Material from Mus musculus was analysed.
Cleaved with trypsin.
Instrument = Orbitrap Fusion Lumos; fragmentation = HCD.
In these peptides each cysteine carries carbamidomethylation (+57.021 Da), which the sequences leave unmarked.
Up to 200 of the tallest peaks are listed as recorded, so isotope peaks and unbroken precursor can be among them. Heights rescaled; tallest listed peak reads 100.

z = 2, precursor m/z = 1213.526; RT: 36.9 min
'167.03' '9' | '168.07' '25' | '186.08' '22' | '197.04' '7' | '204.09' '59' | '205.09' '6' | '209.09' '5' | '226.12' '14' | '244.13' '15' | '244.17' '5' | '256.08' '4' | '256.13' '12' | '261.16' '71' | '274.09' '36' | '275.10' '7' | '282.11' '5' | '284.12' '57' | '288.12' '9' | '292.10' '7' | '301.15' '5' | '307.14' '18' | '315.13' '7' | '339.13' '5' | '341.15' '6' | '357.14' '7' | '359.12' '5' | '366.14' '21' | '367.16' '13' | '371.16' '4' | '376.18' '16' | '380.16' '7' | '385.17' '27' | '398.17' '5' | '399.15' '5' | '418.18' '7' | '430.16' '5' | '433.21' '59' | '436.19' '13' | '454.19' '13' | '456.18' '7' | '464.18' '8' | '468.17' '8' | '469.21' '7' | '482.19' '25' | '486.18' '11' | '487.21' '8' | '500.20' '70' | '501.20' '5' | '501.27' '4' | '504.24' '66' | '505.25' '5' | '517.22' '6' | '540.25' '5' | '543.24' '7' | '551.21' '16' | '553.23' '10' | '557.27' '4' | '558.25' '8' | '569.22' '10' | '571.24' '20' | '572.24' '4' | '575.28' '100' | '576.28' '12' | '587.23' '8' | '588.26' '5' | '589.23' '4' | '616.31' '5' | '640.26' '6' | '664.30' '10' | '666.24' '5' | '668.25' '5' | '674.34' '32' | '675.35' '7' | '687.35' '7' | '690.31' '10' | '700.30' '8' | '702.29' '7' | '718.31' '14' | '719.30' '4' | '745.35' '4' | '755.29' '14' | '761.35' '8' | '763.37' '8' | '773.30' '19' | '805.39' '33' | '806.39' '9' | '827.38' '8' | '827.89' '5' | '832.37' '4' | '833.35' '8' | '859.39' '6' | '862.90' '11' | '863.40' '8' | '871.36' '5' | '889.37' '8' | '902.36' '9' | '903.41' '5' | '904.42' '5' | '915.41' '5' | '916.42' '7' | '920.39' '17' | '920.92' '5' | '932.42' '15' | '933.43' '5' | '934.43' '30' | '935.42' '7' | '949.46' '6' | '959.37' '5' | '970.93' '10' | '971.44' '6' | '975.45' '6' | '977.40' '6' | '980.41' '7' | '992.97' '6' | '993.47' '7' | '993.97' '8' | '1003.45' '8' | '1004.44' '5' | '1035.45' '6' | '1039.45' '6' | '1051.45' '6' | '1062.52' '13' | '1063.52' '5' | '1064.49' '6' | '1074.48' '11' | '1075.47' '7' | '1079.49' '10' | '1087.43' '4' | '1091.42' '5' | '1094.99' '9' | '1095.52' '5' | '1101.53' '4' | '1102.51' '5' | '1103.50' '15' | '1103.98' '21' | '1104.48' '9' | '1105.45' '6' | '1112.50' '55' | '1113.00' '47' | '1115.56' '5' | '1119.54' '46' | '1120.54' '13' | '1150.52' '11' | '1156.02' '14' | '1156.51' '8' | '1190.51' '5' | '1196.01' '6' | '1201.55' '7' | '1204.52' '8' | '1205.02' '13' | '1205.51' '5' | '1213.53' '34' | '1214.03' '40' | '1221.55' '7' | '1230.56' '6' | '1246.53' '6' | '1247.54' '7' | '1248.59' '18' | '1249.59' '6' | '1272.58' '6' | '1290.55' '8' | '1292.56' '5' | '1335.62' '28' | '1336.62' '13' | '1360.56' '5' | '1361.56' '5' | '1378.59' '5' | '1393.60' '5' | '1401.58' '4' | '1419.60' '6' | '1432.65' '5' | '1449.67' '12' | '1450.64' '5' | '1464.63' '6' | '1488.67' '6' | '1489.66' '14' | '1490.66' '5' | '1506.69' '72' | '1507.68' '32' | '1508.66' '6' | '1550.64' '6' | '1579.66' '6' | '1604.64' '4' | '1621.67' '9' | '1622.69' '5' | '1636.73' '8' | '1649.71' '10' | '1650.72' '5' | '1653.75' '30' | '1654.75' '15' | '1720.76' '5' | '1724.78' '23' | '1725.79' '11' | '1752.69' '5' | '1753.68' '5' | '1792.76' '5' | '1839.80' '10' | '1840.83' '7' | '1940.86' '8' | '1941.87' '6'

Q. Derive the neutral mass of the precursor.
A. Neutral mass: 2425.037 Da; formula: (m/z − 1.00728) × 2.

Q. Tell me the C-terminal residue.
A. Lysine, symbol K.

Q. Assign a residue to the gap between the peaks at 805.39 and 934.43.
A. The spacing comes out at 129.04. That corresponds to glutamate (E), residue mass 129.04.

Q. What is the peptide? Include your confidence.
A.
* DSPGETDAFGNSEGKEMVAAGDNK: 0.99

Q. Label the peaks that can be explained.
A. y2-NH3 (244.13); y2 (261.16); b3-H2O (282.11); internal PGE (284.12); internal GET (288.12); internal AAGD (315.13); b4-H2O (339.13); b4 (357.14); internal SPGE (371.16); y3 (376.18); internal PGET (385.17); y4 (433.21); b5-H2O (468.17); b5 (486.18); y5-NH3 (487.21); internal PGETD (500.20); y5 (504.24); y5 iso1 (505.25); y6-H2O (557.27); y6-NH3 (558.25); b6-H2O (569.22); internal PGETDA (571.24); internal PGETDA iso1 (572.24); y6 (575.28); y6 iso1 (576.28); b6 (587.23); y7 (674.34); y7 iso1 (675.35); b8-H2O (755.29); b8 (773.30); y8 (805.39); y8 iso1 (806.39); y16++ (827.38); y16++ iso1 (827.89); y17++ (862.90); y17++ iso1 (863.40); b9-H2O (902.36); y9-H2O (916.42); y9 (934.43); b10-H2O (959.37); y19++ (970.93); y19++ iso1 (971.44); b10 (977.40); y20++ (1035.45); y10 (1062.52); y10 iso1 (1063.52); b11 (1091.42); y11-H2O (1101.53); y11-NH3 (1102.51); y22-H2O++ (1103.50); y22-NH3++ (1103.98); y22++ (1112.50); y22++ iso1 (1113.00); y11 (1119.54); y11 iso1 (1120.54); y23++ (1156.02); y23++ iso1 (1156.51); precursor-H2O++ (1204.52); precursor-NH3++ (1205.02); precursor-NH3++ iso1 (1205.51); precursor++ (1213.53); precursor++ iso1 (1214.03); y12 (1248.59); y12 iso1 (1249.59); y13 (1335.62); y13 iso1 (1336.62); y14-NH3 (1432.65); y14 (1449.67); y15-H2O (1488.67); y15-NH3 (1489.66); y15-NH3 iso1 (1490.66); y15 (1506.69); y15 iso1 (1507.68); b16-NH3 (1604.64); b16 (1621.67); b16 iso1 (1622.69); y16-NH3 (1636.73); y16 (1653.75); y16 iso1 (1654.75); y17 (1724.78); y17 iso1 (1725.79); b17 (1752.69); b17 iso1 (1753.68); y18 (1839.80); y19 (1940.86); y19 iso1 (1941.87)